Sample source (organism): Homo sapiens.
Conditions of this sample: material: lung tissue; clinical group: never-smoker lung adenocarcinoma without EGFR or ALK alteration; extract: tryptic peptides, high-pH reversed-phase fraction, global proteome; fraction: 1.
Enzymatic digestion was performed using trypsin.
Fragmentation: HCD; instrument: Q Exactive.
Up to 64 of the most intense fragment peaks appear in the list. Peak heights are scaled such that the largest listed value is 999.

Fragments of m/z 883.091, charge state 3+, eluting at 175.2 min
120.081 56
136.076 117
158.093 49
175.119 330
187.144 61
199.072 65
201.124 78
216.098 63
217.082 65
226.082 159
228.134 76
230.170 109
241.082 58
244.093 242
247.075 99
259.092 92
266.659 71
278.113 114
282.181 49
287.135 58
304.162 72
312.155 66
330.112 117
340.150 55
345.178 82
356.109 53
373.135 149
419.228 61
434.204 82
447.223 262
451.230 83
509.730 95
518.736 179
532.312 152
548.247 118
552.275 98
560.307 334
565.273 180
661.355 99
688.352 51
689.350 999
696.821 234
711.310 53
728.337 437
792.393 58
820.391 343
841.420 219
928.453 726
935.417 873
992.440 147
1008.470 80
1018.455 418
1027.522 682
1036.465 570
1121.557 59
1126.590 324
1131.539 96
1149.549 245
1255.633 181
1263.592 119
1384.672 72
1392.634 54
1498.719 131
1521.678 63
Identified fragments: [(175.119, "y1 +R"), (304.162, "y2 +E"), (451.230, "y3 +F"), (565.273, "y4 +N"), (728.337, "y5 +Y"), (841.420, "y6 +L"), (928.453, "y7 +S"), (1027.522, "y8 +V"), (1126.590, "y9 +V"), (1255.633, "y10 +E"), (1384.672, "y11 +E"), (1498.719, "y12 +N"), (447.223, "b2 +(tmt)-GC(cam)"), (560.307, "b3 +I"), (689.350, "b4 +E"), (820.391, "b5 +M"), (935.417, "b6 +D"), (1036.465, "b7 +T"), (1149.549, "b8 +L"), (1263.592, "b9 +N"), (1392.634, "b10 +E"), (1521.678, "b11 +E"), (158.093, "y1-NH3"), (287.135, "y2-NH3"), (434.204, "y3-NH3"), (548.247, "y4-NH3"), (711.310, "y5-NH3"), (1018.455, "b7-H2O"), (1131.539, "b8-H2O"), (419.228, "a2"), (532.312, "a3"), (661.355, "a4"), (792.393, "a5"), (1008.470, "a7"), (1121.557, "a8"), (199.072, "int DT-H2O"), (201.124, "int SL"), (216.098, "int NE-CO"), (217.082, "int DT"), (226.082, "int NE-H2O"), (228.134, "int LN"), (241.082, "int EE-H2O"), (244.093, "int NE"), (247.075, "int MD"), (259.092, "int EE"), (278.113, "int YN"), (373.135, "int NEE"), (120.081, "F immonium"), (136.076, "Y immonium"), (230.170, "intact tag")]
First choice: (tmt)-GC(cam)IEMDTLNEEVVSLYNFER - 99%
Theoretical neutral mass: 2646.2508 Da
Bonds covered: 18 of 19
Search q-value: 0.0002
Protein's organism: Homo sapiens